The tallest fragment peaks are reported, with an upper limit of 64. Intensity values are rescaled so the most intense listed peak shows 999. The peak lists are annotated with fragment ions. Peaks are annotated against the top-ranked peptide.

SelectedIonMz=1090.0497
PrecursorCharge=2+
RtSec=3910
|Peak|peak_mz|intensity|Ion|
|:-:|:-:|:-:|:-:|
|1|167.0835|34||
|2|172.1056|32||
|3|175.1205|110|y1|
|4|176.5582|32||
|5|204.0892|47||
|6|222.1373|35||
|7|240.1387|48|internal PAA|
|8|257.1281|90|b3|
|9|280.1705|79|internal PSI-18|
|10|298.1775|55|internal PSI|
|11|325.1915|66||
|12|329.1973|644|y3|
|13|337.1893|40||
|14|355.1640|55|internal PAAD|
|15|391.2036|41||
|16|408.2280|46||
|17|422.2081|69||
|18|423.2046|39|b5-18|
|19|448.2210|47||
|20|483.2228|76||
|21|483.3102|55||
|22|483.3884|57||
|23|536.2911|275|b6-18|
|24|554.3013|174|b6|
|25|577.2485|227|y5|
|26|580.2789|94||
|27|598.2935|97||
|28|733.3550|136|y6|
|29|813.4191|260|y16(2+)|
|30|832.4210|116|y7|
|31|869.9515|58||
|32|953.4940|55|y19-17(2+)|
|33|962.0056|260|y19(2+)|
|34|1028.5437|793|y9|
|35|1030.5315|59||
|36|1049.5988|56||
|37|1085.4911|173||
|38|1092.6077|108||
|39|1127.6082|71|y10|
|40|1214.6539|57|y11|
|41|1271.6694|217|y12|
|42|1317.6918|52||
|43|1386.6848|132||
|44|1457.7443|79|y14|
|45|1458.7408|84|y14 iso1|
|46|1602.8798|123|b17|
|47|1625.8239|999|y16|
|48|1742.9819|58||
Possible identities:
1. GAQPSIPAADGSVPVVRPC[Trioxidation]PGR - 0.90
Modifications: trioxidation on C19 | Theoretical neutral mass: 2178.0852 Da | Error: -0.1 ppm | Intensity explained: 76% | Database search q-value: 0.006 | Observed mass: 2178.085 Da

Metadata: Sampled organism(s): Sus scrofa. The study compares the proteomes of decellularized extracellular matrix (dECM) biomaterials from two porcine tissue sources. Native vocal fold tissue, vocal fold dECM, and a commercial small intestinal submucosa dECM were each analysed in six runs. Sample conditions: material: small intestinal submucosa; treatment: decellularized (commercial). The proteins were cleaved with trypsin. Spectrometer: Orbitrap Fusion.